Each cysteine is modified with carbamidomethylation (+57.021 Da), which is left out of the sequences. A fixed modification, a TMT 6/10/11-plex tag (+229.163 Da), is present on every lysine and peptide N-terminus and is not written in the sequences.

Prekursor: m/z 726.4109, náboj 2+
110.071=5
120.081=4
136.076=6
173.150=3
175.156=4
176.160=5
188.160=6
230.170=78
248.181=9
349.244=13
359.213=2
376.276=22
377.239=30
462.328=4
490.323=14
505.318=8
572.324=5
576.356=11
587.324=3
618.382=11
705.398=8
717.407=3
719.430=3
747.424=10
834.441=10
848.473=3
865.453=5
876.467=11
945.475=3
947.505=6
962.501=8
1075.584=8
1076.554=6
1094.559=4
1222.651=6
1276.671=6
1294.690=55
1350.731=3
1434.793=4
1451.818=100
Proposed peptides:
  FLQEEAEK	very high
PTMs: only the fixed ones
Chemical formula: C60[13C]8H108N12[15N]2O20
Theoretical neutral mass: 1450.8073 Da
Share of listed intensity explained: 74%
Bonds covered: 7 of 7
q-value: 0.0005
Protein match: Plectin (PLEC, Q15149)
Protein positions: 2402-2409
Species: Homo sapiens
Measured neutral mass: 1450.807 Da
Order not fixed by the main ion series: none
Annotation: 376.276 [y1], 505.318 [y2], 576.356 [y3], 705.398 [y4], 834.441 [y5], 962.501 [y6], 1075.584 [y7], 377.239 [b1], 490.323 [b2], 618.382 [b3], 747.424 [b4], 876.467 [b5], 947.505 [b6], 1076.554 [b7], 945.475 [y6-NH3], 349.244 [a1], 462.328 [a2], 719.430 [a4], 848.473 [a5], 717.407 [precursor-H2O++], 1451.818 [precursor], 120.081 [F immonium], 230.170 [whole tag]

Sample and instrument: Sample species: Homo sapiens. The sample: material: esophageal biopsy; multiplexed: Barrett's esophagus, paired adjacent normal and non-Barrett's control biopsies. The peptides come from proteins digested with trypsin. Spectrometer: Q Exactive HF-X. Fragments with a clear isotope pattern were recalculated as singly charged ions.